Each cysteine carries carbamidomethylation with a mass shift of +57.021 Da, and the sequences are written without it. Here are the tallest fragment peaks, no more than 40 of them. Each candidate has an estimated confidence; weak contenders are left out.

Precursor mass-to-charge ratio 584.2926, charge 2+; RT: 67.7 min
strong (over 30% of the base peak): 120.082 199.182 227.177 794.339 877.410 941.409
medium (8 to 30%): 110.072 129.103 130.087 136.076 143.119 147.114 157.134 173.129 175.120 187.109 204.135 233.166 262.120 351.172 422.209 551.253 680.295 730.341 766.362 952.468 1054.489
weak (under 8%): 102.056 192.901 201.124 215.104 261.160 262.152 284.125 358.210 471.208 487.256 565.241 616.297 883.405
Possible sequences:
1. LLFNEEAM(+15.99)GK (confident)
Formula: C51H82N12O17S | Matched intensity: 79% | Bonds covered: 9 of 9 | From protein: T-complex protein 11-like protein 2 (TCP11L2, Q8N4U5) | Residues: 502-511 | Species: Homo sapiens | Neutral mass: 1166.571 Da
Matched peaks: y1 +K at 147.114, y2 +G at 204.135, y3 +M(+15.99) at 351.172, y4 +A at 422.209, y5 +E at 551.253, y6 +E at 680.295, y7 +N at 794.339, y8 +F at 941.409, y8²⁺ at 471.208, y9 +L at 1054.489, b2 +LL at 227.177, y1-H2O at 129.103, y1-NH3 at 130.087, y2-NH3 at 187.109, y4-CH4SO at 358.210, y5-CH4SO at 487.256, y6-CH4SO at 616.297, y7-CH4SO at 730.341, y8-CH4SO at 877.410, a2 at 199.182, int. LF-CO at 233.166, int. LF at 261.160, int. FN at 262.120, Imm-E at 102.056, Imm-F at 120.082

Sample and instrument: The sample derives from Homo sapiens. Sample conditions: material: saliva; clinical group: healthy; fraction: 5. Digest: trypsin. Method used for fragmentation: HCD.